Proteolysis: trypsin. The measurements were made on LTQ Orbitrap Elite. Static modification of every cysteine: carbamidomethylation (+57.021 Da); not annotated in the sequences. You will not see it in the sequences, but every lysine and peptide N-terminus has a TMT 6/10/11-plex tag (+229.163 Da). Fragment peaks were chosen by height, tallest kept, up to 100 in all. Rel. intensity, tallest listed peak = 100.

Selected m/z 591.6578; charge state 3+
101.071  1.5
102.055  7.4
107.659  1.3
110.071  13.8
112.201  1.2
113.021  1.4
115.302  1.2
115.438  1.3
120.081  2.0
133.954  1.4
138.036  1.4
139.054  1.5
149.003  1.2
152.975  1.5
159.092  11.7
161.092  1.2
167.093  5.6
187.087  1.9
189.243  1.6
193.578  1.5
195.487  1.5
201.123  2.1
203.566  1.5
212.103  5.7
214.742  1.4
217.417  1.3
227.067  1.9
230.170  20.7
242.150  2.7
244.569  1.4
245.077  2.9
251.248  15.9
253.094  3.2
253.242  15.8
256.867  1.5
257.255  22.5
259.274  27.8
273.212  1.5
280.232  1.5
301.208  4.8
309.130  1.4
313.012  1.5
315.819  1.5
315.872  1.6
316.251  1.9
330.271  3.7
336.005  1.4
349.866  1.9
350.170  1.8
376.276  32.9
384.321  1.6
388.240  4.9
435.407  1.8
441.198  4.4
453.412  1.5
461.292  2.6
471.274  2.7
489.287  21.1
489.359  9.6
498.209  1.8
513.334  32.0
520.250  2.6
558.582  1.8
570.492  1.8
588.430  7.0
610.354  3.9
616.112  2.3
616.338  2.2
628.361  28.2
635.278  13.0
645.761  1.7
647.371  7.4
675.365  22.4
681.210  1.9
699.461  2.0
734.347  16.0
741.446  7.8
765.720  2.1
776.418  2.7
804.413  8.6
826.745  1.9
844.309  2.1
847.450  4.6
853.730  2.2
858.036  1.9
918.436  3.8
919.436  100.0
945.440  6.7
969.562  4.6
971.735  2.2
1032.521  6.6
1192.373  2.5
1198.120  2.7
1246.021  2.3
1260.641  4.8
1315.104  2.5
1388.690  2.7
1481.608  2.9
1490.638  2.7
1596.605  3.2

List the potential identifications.
ASTWEDLIDHK [99%]

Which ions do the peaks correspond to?
376.276 [y1], 513.334 [y2], 628.361 [y3], 741.446 [y4], 969.562 [y6], 301.208 [b1], 388.240 [b2], 489.287 [b3], 675.365 [b4], 804.413 [b5], 919.436 [b6], 1032.521 [b7], 1260.641 [b9], 610.354 [y3-H2O], 471.274 [b3-H2O], 273.212 [a1], 461.292 [a3], 647.371 [a4], 776.418 [a5], 227.067 [internal-ED-H2O], 245.077 [internal-ED], 253.094 [internal-DH], 102.055 [imm E], 110.071 [imm H], 159.092 [imm W], 230.170 [intact tag]

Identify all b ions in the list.
b1, b2, b3, b4, b5, b6, b7 and b9.

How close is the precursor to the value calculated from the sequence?
Referenced to the computed m/z of 591.6576, the error is +0.3 ppm.

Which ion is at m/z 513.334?
At m/z 513.334 the ion is y2, which denotes the last 2 residues (HK), charge 1+.

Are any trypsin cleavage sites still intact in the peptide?
None.